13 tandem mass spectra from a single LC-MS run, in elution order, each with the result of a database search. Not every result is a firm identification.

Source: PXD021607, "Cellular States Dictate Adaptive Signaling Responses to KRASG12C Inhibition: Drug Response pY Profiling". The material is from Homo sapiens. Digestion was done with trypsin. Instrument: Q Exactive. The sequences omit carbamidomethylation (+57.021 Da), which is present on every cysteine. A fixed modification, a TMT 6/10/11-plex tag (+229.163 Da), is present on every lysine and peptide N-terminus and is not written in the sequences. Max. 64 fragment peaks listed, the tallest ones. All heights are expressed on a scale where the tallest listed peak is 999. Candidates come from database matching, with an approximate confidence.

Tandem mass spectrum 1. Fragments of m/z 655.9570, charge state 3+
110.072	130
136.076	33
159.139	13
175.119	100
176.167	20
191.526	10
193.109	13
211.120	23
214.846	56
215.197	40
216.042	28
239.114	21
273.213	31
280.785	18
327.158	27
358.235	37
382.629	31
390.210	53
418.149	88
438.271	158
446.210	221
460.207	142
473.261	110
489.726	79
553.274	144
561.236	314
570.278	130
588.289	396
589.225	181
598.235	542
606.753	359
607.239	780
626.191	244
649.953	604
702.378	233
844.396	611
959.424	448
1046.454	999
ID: AHY(ph)THSDYQYSQR picked at isotope +1, 0.90
Calculated monoisotopic mass: 1963.8417 Da
Matched intensity: 51%
Order taken from the database: A1-H2, Y3-H5, Y8-Q9, S11-Q12
Ion assignments:
110.072	130	H immonium
136.076	33	Y immonium
159.139	13	?
175.119	100	y1
176.167	20	?
191.526	10	?
193.109	13	?
211.120	23	int(TH-28)
214.846	56	?
215.197	40	?
216.042	28	Y(ph) immonium
239.114	21	int(TH)
273.213	31	a1
280.785	18	?
327.158	27	?
358.235	37	?
382.629	31	?
390.210	53	y3
418.149	88	?
438.271	158	b2
446.210	221	?
460.207	142	b5(2+)
473.261	110	?
489.726	79	?
553.274	144	y4
561.236	314	b7(2+)
570.278	130	?
588.289	396	?
589.225	181	?
598.235	542	?
606.753	359	?
607.239	780	?
626.191	244	?
649.953	604	prec-17(3+)
702.378	233	?
844.396	611	y6
959.424	448	y7
1046.454	999	y8

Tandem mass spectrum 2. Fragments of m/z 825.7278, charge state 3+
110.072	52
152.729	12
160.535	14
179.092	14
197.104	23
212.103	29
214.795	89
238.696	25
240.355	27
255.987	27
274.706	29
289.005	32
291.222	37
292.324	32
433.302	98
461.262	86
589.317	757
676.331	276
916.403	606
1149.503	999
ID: GSSQPNLSTSHSEQEY(ph)GK picked at isotope +1, 0.90
Calculated monoisotopic mass: 2473.1528 Da
Matched intensity: 89%
Order taken from the database: G1-S3, P5-H11, S12-E15, G17-K18
Ion assignments:
110.072	52	H immonium
152.729	12	?
160.535	14	?
179.092	14	?
197.104	23	?
212.103	29	int(PN)
214.795	89	?
238.696	25	?
240.355	27	?
255.987	27	?
274.706	29	?
289.005	32	?
291.222	37	?
292.324	32	?
433.302	98	y2
461.262	86	b3
589.317	757	b4
676.331	276	y3
916.403	606	y5-17
1149.503	999	y7

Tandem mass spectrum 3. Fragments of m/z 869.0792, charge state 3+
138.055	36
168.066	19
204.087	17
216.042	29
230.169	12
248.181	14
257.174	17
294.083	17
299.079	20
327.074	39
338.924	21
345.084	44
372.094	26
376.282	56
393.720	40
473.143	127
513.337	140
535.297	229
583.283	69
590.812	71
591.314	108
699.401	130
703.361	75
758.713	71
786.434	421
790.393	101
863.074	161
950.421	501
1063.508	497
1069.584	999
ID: AGSSGNSCITY(ph)QPSVSGEHK picked at isotope +1, 0.75; AGSSGNSCIT(ph)YQPSVSGEHK picked at isotope +1, 0.15
The doubt is over which residue is modified.
Ion assignments for the first candidate:
138.055	36	?
168.066	19	?
204.087	17	?
216.042	29	Y(ph) immonium
230.169	12	whole tag
248.181	14	?
257.174	17	y2(2+)
294.083	17	?
299.079	20	?
327.074	39	int(TY(ph)-18)
338.924	21	?
345.084	44	int(TY(ph))
372.094	26	int(Y(ph)Q)
376.282	56	?
393.720	40	y5(2+)
473.143	127	int(TY(ph)Q)
513.337	140	y2
535.297	229	y8(2+)
583.283	69	?
590.812	71	y9-17(2+)
591.314	108	y9-17(2+) M+1
699.401	130	y4
703.361	75	b6
758.713	71	?
786.434	421	y5
790.393	101	b7
863.074	161	prec-17(3+)
950.421	501	b8
1063.508	497	b9
1069.584	999	y8

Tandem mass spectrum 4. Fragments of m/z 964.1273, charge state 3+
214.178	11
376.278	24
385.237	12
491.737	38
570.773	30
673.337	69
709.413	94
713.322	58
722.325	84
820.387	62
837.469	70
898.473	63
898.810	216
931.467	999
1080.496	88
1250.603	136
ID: ASRRS(ph)DSASSEPVGIY(ph)QGFEK picked at isotope +1, 0.45; AS(ph)RRSDSASSEPVGIY(ph)QGFEK picked at isotope +1, 0.40
The doubt is over which residue is modified.
Ion assignments for the first candidate:
214.178	11	?
376.278	24	y1
385.237	12	b5-98(2+)
491.737	38	b6(2+)
570.773	30	b8(2+)
673.337	69	b11-98(2+)
709.413	94	y4
713.322	58	b11-18(2+)
722.325	84	b11(2+)
820.387	62	b13(2+)
837.469	70	y5
898.473	63	?
898.810	216	?
931.467	999	?
1080.496	88	y6
1250.603	136	y8

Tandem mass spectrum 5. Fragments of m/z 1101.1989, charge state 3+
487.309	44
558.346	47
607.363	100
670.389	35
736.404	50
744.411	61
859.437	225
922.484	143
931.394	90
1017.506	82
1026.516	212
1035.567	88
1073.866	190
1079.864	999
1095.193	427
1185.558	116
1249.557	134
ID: TGVAGEDM(ox)QDNSGTY(ph)GKIWEGSSK picked at isotope +1, 0.65; TGVAGEDM(ox)QDNS(ph)GTYGKIWEGSSK picked at isotope +1, 0.15; TGVAGEDM(ox)QDNSGT(ph)YGKIWEGSSK picked at isotope +1, 0.10
The doubt is over which residue is modified.
Ion assignments for the first candidate:
487.309	44	b3
558.346	47	b4
607.363	100	y4
670.389	35	?
736.404	50	y5
744.411	61	b6
859.437	225	b7
922.484	143	y6
931.394	90	?
1017.506	82	y14-18(2+)
1026.516	212	y14(2+)
1035.567	88	y7
1073.866	190	?
1079.864	999	?
1095.193	427	prec-17(3+)
1185.558	116	b10-64
1249.557	134	b10

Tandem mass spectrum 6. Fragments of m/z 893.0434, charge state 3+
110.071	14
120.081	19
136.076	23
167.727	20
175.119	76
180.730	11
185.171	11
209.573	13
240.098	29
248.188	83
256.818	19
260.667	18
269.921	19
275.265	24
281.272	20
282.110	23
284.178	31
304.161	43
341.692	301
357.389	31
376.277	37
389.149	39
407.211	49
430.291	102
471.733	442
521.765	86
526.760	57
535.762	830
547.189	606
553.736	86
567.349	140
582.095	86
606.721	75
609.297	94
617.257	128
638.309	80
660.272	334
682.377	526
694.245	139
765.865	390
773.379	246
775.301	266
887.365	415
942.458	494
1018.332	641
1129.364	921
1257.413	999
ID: TVHDMEQFGQQQY(ph)DIY(ph)ER picked at isotope +1, 0.99
Calculated monoisotopic mass: 2675.0967 Da
Matched intensity: 81%
Order taken from the database: T1-V2, G9-Q11
Ion assignments:
110.071	14	H immonium
120.081	19	F immonium
136.076	23	Y immonium
167.727	20	?
175.119	76	y1
180.730	11	?
185.171	11	?
209.573	13	?
240.098	29	?
248.188	83	?
256.818	19	?
260.667	18	?
269.921	19	?
275.265	24	?
281.272	20	?
282.110	23	?
284.178	31	b3(2+)
304.161	43	y2
341.692	301	b4(2+)
357.389	31	?
376.277	37	?
389.149	39	int(MEQ)
407.211	49	b5(2+)
430.291	102	b2
471.733	442	b6(2+)
521.765	86	?
526.760	57	b7-18(2+)
535.762	830	b7(2+)
547.189	606	y3
553.736	86	?
567.349	140	b3
582.095	86	?
606.721	75	?
609.297	94	b8(2+)
617.257	128	?
638.309	80	?
660.272	334	y4
682.377	526	b4
694.245	139	?
765.865	390	b11(2+)
773.379	246	?
775.301	266	y5
887.365	415	?
942.458	494	b6
1018.332	641	y6
1129.364	921	y7-17
1257.413	999	y8-17

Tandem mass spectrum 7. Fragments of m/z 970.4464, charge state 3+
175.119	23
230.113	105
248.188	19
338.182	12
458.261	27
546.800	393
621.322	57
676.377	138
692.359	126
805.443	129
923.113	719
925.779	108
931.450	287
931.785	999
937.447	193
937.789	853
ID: NNYALNT(ph)TATY(ph)AEPYRPIQYR picked at isotope +1, 0.25; NNYALNTTAT(ph)Y(ph)AEPYRPIQYR picked at isotope +1, 0.20; NNYALNTT(ph)ATY(ph)AEPYRPIQYR picked at isotope +1, 0.20; NNYALN(deam)T(ph)T(ph)ATYAEPYRPIQYR, 0.05; none of these, 0.30
Ion assignments for the first candidate:
175.119	23	y1
230.113	105	?
248.188	19	?
338.182	12	y2
458.261	27	b2
546.800	393	y8(2+)
621.322	57	b3
676.377	138	y5
692.359	126	b4
805.443	129	b5
923.113	719	?
925.779	108	?
931.450	287	?
931.785	999	?
937.447	193	prec-98(3+)
937.789	853	prec-98(3+) M+1

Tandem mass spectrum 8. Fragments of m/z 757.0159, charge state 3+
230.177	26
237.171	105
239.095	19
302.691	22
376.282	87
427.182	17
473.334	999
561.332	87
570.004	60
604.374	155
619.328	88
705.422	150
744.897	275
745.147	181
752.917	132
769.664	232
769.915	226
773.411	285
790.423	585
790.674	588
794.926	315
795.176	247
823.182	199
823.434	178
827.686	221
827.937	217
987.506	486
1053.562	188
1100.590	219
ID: no peptide assigned

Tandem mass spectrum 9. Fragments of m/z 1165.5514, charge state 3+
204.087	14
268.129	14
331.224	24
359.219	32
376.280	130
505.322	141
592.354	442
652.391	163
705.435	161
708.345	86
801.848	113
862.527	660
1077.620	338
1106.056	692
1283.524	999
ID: EGYESSGNDDYRGSY(ph)NTVLSQPLFEK picked at isotope +1, 0.70; EGYESSGNDDYRGS(ph)YNTVLSQPLFEK picked at isotope +1, 0.10; EGYESSGNDDYRGSYNT(ph)VLSQPLFEK picked at isotope +1, 0.10; none of these, 0.10
The doubt is over which residue is modified.
Ion assignments for the first candidate:
204.087	14	?
268.129	14	?
331.224	24	a1
359.219	32	b1
376.280	130	y1
505.322	141	y2
592.354	442	?
652.391	163	y3
705.435	161	?
708.345	86	b4
801.848	113	b12(2+)
862.527	660	y5
1077.620	338	y7
1106.056	692	y16(2+)
1283.524	999	b10

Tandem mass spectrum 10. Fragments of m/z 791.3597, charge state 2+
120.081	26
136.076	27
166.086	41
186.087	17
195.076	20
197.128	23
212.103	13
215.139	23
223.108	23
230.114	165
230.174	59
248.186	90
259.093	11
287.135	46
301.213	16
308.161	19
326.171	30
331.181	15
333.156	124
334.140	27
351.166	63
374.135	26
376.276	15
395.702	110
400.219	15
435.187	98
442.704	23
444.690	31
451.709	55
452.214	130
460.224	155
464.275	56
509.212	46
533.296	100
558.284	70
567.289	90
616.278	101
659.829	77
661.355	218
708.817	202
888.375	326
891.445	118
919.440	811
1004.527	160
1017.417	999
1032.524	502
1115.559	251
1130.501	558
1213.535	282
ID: AYS(ph)QEEITQGF, 0.99
Calculated monoisotopic mass: 1580.6963 Da
Matched intensity: 73%
Peptide ends: one end was not made by the enzyme
Order taken from the database: S3-E5
Ion assignments:
120.081	26	F immonium
136.076	27	Y immonium
166.086	41	y1
186.087	17	int(QG)
195.076	20	?
197.128	23	int(IT-18)
212.103	13	int(TQ-18)
215.139	23	int(IT)
223.108	23	y2
230.114	165	int(TQ)
230.174	59	?
248.186	90	?
259.093	11	int(EE)
287.135	46	int(TQG)
301.213	16	b1
308.161	19	?
326.171	30	?
331.181	15	?
333.156	124	y3-18
334.140	27	y3-17
351.166	63	y3
374.135	26	?
376.276	15	?
395.702	110	?
400.219	15	int(ITQG)
435.187	98	y4-17
442.704	23	?
444.690	31	?
451.709	55	?
452.214	130	y4
460.224	155	?
464.275	56	b2
509.212	46	?
533.296	100	b3-98
558.284	70	?
567.289	90	?
616.278	101	?
659.829	77	?
661.355	218	b4-98
708.817	202	?
888.375	326	b5
891.445	118	?
919.440	811	b6-98
1004.527	160	?
1017.417	999	b6
1032.524	502	b7-98
1115.559	251	?
1130.501	558	b7
1213.535	282	b8-18

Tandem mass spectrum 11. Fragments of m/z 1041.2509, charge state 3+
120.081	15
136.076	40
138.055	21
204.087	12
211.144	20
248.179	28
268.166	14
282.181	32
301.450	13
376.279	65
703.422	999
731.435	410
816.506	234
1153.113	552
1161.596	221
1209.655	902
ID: SLTETELTKPNY(ph)LYLLPTEK picked at isotope +1, 0.35; SLTETELTKPNYLY(ph)LLPTEK picked at isotope +1, 0.25; none of these, 0.40
The doubt is over which residue is modified.
Ion assignments for the first candidate:
120.081	15	?
136.076	40	Y immonium
138.055	21	?
204.087	12	?
211.144	20	int(LP)
248.179	28	?
268.166	14	?
282.181	32	?
301.450	13	?
376.279	65	y1
703.422	999	y4
731.435	410	b9(2+)
816.506	234	y5
1153.113	552	b15(2+)
1161.596	221	?
1209.655	902	b16(2+)

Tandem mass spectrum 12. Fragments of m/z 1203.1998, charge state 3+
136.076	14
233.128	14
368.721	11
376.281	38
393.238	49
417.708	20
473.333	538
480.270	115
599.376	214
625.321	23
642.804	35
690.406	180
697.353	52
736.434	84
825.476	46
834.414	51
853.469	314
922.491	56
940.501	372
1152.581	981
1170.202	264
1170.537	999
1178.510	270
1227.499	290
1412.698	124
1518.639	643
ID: YSPIYSPDPYYASESEY(ph)WTYHGS(ph)PK picked at isotope +2, 0.60; YSPIYSPDPYY(ph)ASESEYWTYHGS(ph)PK picked at isotope +2, 0.15; YSPIYSPDPYYASES(ph)EYWTYHGS(ph)PK picked at isotope +2, 0.10; YSPIYSPDPYYAS(ph)ESEYWTYHGS(ph)PK picked at isotope +2, 0.05
The doubt is over which residue is modified.
Ion assignments for the first candidate:
136.076	14	Y immonium
233.128	14	?
368.721	11	y5-98(2+)
376.281	38	y1
393.238	49	b1
417.708	20	y5(2+)
473.333	538	y2
480.270	115	b2
599.376	214	y4-98
625.321	23	?
642.804	35	y8(2+)
690.406	180	b4
697.353	52	y4
736.434	84	y5-98
825.476	46	a5
834.414	51	y5
853.469	314	b5
922.491	56	b6-18
940.501	372	b6
1152.581	981	b8
1170.202	264	?
1170.537	999	?
1178.510	270	y17-98(2+)
1227.499	290	y17(2+)
1412.698	124	b10
1518.639	643	?

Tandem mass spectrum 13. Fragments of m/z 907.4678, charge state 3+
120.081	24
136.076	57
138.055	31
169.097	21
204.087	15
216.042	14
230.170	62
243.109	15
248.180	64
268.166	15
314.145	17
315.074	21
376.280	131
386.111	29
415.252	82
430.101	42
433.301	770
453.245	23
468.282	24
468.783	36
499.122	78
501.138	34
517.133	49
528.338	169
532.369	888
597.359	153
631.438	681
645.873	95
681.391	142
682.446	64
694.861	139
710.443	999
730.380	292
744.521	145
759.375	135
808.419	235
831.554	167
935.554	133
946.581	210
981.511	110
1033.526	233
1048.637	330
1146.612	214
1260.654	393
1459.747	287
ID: NAIS(ph)LPQLNQAAY(ph)DSLVVGK picked at isotope +1, 0.99
Calculated monoisotopic mass: 2718.3800 Da
Matched intensity: 87%
Order taken from the database: N1-A2, S4-L5, P6-Q7, Q10-A11, A12-Y13
Ion assignments:
120.081	24	?
136.076	57	Y immonium
138.055	31	?
169.097	21	?
204.087	15	?
216.042	14	Y(ph) immonium
230.170	62	whole tag
243.109	15	int(NQ)
248.180	64	?
268.166	15	?
314.145	17	int(NQA)
315.074	21	int(AY(ph))
376.280	131	y1
386.111	29	int(AAY(ph))
415.252	82	b2
430.101	42	int(AY(ph)D)
433.301	770	y2
453.245	23	int(PQLN)
468.282	24	?
468.783	36	?
499.122	78	?
501.138	34	int(AAY(ph)D)
517.133	49	int(AY(ph)DS)
528.338	169	b3
532.369	888	y3
597.359	153	b4-98
631.438	681	y4
645.873	95	?
681.391	142	?
682.446	64	?
694.861	139	?
710.443	999	b5-98
730.380	292	y11(2+)
744.521	145	y5
759.375	135	?
808.419	235	b5
831.554	167	y6
935.554	133	b7-98
946.581	210	y7
981.511	110	?
1033.526	233	b7
1048.637	330	b8-98
1146.612	214	b8
1260.654	393	b9
1459.747	287	b11